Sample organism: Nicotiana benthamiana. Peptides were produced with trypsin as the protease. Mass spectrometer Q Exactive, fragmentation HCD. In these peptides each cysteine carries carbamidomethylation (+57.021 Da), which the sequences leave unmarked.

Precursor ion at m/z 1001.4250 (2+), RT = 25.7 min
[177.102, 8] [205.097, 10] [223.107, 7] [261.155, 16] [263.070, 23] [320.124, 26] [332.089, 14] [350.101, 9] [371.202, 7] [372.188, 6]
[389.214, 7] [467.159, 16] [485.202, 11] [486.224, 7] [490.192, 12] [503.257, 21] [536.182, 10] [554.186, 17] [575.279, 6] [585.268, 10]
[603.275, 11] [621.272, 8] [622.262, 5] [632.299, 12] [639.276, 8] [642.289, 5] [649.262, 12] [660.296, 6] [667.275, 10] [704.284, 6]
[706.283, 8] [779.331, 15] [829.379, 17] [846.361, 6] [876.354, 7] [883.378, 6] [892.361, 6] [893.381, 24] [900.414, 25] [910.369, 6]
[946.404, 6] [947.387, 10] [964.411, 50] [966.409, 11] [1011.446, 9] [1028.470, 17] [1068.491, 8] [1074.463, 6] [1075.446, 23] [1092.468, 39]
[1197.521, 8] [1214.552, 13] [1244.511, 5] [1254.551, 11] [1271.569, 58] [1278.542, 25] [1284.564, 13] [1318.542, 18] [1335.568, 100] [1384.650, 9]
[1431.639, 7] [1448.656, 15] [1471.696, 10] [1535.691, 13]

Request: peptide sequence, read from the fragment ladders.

The neutral mass is 2000.835 Da for the 2+ precursor at m/z 1001.4250.

y ions read from the C-terminal end; the starting point is water plus a proton (19.018):
y2 261.155: +242.137 = perhaps E + L/I, or K + N (order unknown)
y3 389.214: +128.059 = Q
y4 503.257: +114.043 = N
y5 632.299: +129.042 = E
y6 779.331: +147.032 = M(+15.99)
y7 893.381: +114.050 = N
y8 964.411: +71.030 = A
y9 1092.468: +128.057 = Q
y10 1278.542: +186.074 = W
y11 1335.568: +57.026 = G
y12 1448.656: +113.088 = L/I
y13 1535.691: +87.035 = S
Whole peptide (MH+) minus the last y ion: 466.15 = a gap, not read here

Series: b; read from: N-terminus; start: a proton (1.007):
b2 205.097: +204.090 = perhaps F + G (order unknown)
b3 320.124: +115.027 = D
b4 467.159: +147.035 = M(+15.99)
b5 554.186: +87.027 = S
b6 667.275: +113.089 = L/I
b8 910.369: +243.094 = perhaps D + Q, or E + N, or G + W (order unknown)

The steps fix {204.090}DM(ox)SLGWQANM(ox)ENQ{242.137}, where a mass stands for residues that they leave open. Mass does not tell L from I, so L stands for either.

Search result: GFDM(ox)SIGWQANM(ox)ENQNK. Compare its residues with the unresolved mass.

GF weighs 204.090, for the gap of 204.090.
NK weighs 242.138, for the gap of 242.137.
Total: 2000.836 Da calculated, 2000.835 Da from the precursor.

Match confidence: 99%
Peak labels: y2+ (261.155), y3+ (389.214), y4+ (503.257), y5+ (632.299), y6+ (779.331), y7+ (893.381), y8+ (964.411), y9+ (1092.468), y10+ (1278.542), y11+ (1335.568), y12+ (1448.656), y13+ (1535.691), b2+ (205.097), b3+ (320.124), b4+ (467.159), b5+ (554.186), b6+ (667.275), b8+ (910.369), y3-H2O+ (371.202), y3-NH3+ (372.188), y4-NH3+ (486.224), y7-CH4SO+ (829.379), y7-NH3+ (876.354), y8-CH4SO+ (900.414), y8-H2O+ (946.404), y8-NH3+ (947.387), y9-CH4SO+ (1028.470), y9-H2O+ (1074.463), y9-NH3+ (1075.446), y10-CH4SO+ (1214.552), y11-CH4SO+ (1271.569), y11-NH3+ (1318.542), y12-CH4SO+ (1384.650), y12-NH3+ (1431.639), y13-CH4SO+ (1471.696), b5-CH4SO+ (490.192), b5-H2O+ (536.182), b6-CH4SO+ (603.275), b6-H2O+ (649.262), b7-CH4SO+ (660.296), b7-H2O+ (706.283), b8-H2O+ (892.361), a2+ (177.102), a6+ (639.276), int DM(ox) (263.070), int DM(ox)S-H2O (332.089), int DM(ox)S (350.101)